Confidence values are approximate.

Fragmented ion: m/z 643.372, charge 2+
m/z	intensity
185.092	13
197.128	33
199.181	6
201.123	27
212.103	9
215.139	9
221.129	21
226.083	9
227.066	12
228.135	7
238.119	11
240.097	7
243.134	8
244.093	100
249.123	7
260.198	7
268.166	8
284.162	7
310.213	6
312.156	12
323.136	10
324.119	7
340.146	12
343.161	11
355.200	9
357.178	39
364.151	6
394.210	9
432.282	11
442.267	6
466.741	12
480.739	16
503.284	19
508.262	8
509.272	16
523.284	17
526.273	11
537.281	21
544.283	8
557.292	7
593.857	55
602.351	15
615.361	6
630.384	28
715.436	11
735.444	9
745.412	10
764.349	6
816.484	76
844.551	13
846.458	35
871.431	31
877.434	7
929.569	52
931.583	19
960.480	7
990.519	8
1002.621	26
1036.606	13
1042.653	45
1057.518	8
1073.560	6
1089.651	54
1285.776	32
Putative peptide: DQLITLVNELK (99%)
Modified residues: none
Matched intensity: 35%
Bond coverage: 7 of 10
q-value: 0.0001
Observed mass: 1284.729 Da
Residues the ladder does not order: D1-Q2, N8-E9, L10-K11
Fragment assignments:
260.198 → y2
503.284 → y4
602.351 → y5
715.436 → y6
816.484 → y7
929.569 → y8
1042.653 → y9
244.093 → b2
357.178 → b3
226.083 → b2-H2O
227.066 → b2-NH3
343.161 → int VNE

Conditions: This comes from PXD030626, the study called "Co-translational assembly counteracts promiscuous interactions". Sample source (organism): Saccharomyces cerevisiae. Experimental condition: material: affinity pull-down eluate. Digestion protease: trypsin. Recorded on Orbitrap Fusion Lumos. The software merged each recognised isotope cluster into one peak at charge 1.